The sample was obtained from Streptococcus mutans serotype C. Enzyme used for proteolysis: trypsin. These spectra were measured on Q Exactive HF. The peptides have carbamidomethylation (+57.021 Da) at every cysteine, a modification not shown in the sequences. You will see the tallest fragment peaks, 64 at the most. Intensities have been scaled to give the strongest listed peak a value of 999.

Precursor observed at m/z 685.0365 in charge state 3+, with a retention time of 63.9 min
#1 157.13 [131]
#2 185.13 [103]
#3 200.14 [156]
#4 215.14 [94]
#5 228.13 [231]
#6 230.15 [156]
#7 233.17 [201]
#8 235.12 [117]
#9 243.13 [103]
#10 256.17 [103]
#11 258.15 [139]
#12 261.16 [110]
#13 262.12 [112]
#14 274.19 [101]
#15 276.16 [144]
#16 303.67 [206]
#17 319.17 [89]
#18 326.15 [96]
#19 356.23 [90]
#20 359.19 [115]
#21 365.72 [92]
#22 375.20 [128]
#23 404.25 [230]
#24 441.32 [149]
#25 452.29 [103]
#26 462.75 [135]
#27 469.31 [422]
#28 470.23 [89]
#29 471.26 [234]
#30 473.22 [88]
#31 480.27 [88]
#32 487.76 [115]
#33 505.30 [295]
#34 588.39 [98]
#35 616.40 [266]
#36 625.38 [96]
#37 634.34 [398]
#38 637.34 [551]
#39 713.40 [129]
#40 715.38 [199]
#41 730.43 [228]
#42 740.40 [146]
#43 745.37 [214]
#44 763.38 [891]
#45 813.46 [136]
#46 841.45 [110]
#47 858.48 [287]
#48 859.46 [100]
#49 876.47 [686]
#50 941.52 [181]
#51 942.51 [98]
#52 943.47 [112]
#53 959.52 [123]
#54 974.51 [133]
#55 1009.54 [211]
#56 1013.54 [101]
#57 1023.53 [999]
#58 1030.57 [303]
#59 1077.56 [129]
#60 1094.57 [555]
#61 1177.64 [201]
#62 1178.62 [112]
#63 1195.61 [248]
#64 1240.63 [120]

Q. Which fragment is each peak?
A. 200.14 is IN-CO internal, 215.14 is LE-CO internal, 228.13 is IN internal, 230.15 is TK internal, 233.17 is IF-CO internal, 243.13 is LE internal, 258.15 is y2-H2O, 261.16 is IF internal, 262.12 is FN internal, 276.16 is y2, 356.23 is b3, 359.19 is ETK internal, 365.72 is b6^2, 375.20 is NIF internal, 404.25 is y3, 441.32 is a4, 452.29 is b4-NH3, 469.31 is b4, 471.26 is b8-H2O^2, 473.22 is LEET internal, 480.27 is b8^2, 505.30 is y4, 634.34 is y5, 637.34 is b11-NH3^2, 713.40 is b6-NH3, 730.43 is b6, 745.37 is y6-H2O, 763.38 is y6, 841.45 is b7-NH3, 858.48 is b7, 876.47 is y7, 941.52 is b8-H2O, 942.51 is b8-NH3, 959.52 is b8, 1013.54 is b9-NH3, 1023.53 is y8, 1030.57 is b9, 1094.57 is y9, 1177.64 is b10, 1195.61 is y10

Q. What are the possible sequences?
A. KINIFNQTAFLEETKEK
Estimated probability: 99%